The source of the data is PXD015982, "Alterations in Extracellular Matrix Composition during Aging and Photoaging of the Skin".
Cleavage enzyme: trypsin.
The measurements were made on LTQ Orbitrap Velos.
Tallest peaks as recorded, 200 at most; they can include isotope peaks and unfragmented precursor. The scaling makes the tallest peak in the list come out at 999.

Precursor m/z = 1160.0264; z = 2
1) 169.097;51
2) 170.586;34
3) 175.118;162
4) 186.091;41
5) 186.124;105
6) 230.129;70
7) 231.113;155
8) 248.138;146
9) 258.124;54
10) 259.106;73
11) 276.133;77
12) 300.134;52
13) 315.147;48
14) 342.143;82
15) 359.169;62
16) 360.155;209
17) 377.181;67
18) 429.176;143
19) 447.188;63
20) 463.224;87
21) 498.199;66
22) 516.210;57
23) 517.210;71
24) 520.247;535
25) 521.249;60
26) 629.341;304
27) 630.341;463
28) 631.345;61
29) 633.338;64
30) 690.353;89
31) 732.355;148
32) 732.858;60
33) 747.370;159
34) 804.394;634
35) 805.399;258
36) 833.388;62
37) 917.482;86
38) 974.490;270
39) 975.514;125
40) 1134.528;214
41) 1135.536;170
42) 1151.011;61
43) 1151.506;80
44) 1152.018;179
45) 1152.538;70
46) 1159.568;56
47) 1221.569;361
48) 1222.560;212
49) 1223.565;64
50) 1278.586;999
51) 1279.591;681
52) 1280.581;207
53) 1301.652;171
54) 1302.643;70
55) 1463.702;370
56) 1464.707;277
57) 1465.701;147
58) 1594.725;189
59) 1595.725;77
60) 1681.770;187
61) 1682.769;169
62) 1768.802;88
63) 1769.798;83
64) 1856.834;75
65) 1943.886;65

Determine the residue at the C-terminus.
The residue is arginine (R).

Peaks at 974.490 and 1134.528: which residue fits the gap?
Here the gap is 160.038, a match for cysteine (C) with carbamidomethylation with its residue mass of 160.031.

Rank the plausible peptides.
QFTSSSSMK(cam)GSC(cam)GIGGGIGGGSSR (probable)

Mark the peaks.
mz,ion
175.12,y1
248.14,a2
258.12,b2-H2O
259.11,b2-NH3
276.13,b2
359.17,b3-H2O
360.16,b3-NH3
377.18,b3
447.19,b4-NH3
463.22,y5
520.25,y6
521.25,y6 M+1
633.34,y7
690.35,y8
732.36,y16^2
732.86,y16^2 M+1
747.37,y9
804.39,y10
805.40,y10 M+1
917.48,y11
974.49,y12
1134.53,y13
1135.54,y13 M+1
1151.01,precursor-H2O^2
1151.51,precursor-H2O^2 M+1
1221.57,y14
1278.59,y15
1279.59,y15 M+1
1463.70,y16
1464.71,y16 M+1
1465.70,y16 M+2
1594.73,y17
1595.73,y17 M+1
1681.77,y18
1682.77,y18 M+1
1768.80,y19
1769.80,y19 M+1
1856.83,b19

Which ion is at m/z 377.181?
m/z 377.181 represents b3, namely the first 3 residues (QFT), charge 1+.

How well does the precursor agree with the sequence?
Error +0.1 ppm vs. calculated m/z 1160.0262.

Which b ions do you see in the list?
b2, b3 and b19.

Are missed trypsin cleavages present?
No.